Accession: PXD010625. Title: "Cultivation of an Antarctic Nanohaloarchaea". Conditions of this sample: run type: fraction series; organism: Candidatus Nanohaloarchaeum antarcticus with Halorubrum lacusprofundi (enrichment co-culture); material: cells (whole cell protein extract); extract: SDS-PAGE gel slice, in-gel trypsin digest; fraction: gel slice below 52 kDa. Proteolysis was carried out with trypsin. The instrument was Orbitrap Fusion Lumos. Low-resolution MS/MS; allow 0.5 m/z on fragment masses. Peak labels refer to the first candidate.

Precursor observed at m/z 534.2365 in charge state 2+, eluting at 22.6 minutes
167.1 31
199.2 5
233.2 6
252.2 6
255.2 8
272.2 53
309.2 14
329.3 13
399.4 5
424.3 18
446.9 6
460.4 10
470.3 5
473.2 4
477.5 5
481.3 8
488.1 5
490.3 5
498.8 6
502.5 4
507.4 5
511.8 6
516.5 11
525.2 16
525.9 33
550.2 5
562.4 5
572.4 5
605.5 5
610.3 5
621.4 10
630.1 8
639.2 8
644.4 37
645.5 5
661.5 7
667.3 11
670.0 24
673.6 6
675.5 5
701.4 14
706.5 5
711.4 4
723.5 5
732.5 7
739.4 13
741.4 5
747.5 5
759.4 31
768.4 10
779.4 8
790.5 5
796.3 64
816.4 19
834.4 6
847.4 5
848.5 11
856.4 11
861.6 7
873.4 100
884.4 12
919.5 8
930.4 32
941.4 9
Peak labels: 167.1: a1, 255.2: y2-NH3, 272.2: y2, 309.2: b2, 424.3: b3, 481.3: b4, 525.2: prec-H2O(2+), 644.4: y5, 645.5: y5 isotope, 667.3: b5, 741.4: y6-H2O, 759.4: y6, 779.4: b6-NH3, 796.3: b6, 856.4: y7-NH3, 873.4: y7
Likeliest peptide: H[Carbamidomethyl]NDGWEPR
Estimated confidence: 50%
Competing matches: [Carbamidomethyl]-HNDGWEPR (20%)
The site of the modification is ambiguous.
Measured neutral mass: 1066.458 Da